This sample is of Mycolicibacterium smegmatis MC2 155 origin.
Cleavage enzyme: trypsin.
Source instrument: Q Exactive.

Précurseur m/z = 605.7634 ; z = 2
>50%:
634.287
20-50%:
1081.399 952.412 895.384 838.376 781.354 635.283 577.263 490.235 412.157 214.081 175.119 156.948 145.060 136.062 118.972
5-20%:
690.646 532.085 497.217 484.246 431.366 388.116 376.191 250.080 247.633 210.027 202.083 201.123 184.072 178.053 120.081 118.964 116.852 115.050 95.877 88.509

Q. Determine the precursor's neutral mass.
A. First m/z − 1.00728, then × 2: 1209.512 Da.

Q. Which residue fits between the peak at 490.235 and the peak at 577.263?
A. Delta = 87.028; match: serine (S) (residue mass 87.032).

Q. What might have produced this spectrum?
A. SGGGGGGFGSGGGGSR (high, 99%)

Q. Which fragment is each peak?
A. {"y1": 175.119, "y4": 376.191, "y6": 490.235, "y7": 577.263, "y8": 634.287, "y9": 781.354, "y10": 838.376, "y11": 895.384, "y12": 952.412, "b2": 145.060, "b3": 202.083, "b3-H2O": 184.072, "b7-H2O": 412.157, "internal GG": 115.050, "F immonium": 120.081}